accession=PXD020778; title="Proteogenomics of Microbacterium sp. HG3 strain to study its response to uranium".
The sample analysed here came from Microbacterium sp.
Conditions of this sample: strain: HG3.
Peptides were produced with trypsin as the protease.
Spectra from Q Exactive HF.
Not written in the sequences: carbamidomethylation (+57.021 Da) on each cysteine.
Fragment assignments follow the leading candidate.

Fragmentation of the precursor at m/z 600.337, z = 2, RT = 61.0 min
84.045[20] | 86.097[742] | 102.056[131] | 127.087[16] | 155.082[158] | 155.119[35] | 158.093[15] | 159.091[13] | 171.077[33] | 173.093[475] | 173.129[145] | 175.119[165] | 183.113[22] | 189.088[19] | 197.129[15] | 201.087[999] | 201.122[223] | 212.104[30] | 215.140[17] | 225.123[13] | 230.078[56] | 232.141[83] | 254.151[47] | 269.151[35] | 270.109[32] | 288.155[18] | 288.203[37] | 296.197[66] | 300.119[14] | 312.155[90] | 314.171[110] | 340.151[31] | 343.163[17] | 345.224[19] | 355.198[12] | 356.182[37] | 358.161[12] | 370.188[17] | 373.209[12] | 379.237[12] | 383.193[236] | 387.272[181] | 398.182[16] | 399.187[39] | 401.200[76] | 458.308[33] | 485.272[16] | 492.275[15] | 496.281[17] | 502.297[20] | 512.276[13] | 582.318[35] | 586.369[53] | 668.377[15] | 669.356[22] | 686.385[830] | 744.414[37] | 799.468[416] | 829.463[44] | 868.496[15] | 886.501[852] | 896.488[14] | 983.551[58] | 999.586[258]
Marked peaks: {"b2": 201.09, "y8": 886.50, "y6": 686.39, "Imm-L/I": 86.10, "a2": 173.09, "y7": 799.47, "y9": 999.59, "b4-H2O": 383.19, "int(LS)": 201.12, "y3": 387.27, "y1": 175.12, "int(LS-CO)": 173.13, "Imm-E": 102.06, "b3": 314.17, "int(PDV)": 312.16, "b4": 401.20, "int(SPDV)": 399.19, "y2": 288.20, "int(LS-H2O)": 183.11, "y6-NH3": 669.36, "y4": 502.30, "Imm-E-H2O": 84.05, "int(SIS)": 288.16, "b5-H2O": 496.28, "y4-NH3": 485.27, "y6-H2O": 668.38, "y8-H2O": 868.50, "y1-NH3": 158.09, "int(SPD)": 300.12, "a4": 373.21}
Candidate peptides: {"AELSISPDVIR": 0.99}
PTMs: none; Formula: C52H90N14O18; Calculated monoisotopic mass: 1198.6558 Da; Explained intensity: 84%; Precursor neutral mass: 1198.659 Da; Stretches of unproven order: A1-E2, S6-P7